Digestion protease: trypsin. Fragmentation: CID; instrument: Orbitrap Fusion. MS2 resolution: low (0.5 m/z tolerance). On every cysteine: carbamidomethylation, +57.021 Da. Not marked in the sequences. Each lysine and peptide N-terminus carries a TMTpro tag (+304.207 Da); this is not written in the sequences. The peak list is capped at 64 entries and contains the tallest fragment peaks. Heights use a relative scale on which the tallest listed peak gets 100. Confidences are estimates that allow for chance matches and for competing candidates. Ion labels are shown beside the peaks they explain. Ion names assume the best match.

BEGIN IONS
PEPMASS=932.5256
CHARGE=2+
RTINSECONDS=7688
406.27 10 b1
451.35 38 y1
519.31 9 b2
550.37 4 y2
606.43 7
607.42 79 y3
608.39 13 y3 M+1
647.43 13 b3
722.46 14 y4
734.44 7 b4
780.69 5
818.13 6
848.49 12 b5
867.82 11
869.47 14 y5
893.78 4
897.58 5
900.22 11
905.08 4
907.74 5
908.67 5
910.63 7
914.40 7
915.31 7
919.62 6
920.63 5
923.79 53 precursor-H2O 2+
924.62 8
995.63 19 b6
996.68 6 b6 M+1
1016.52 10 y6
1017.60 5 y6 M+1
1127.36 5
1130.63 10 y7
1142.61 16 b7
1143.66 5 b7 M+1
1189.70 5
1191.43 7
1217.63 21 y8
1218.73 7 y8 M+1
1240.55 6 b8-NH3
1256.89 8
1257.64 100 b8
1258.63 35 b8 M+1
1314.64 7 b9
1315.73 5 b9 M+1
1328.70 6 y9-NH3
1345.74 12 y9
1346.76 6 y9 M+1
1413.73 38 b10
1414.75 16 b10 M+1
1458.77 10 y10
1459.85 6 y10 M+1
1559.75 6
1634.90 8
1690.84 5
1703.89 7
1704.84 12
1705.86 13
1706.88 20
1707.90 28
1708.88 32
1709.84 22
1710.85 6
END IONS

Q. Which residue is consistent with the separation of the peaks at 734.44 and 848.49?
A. The separation is 114.05, consistent with asparagine (N) at residue mass 114.04.

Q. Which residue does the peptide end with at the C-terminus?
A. The residue is lysine (K).

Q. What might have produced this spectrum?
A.
* TIQSNFFDGVK | 99%

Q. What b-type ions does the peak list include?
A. b1, b2, b3, b4, b5, b6, b7, b8, b9 and b10.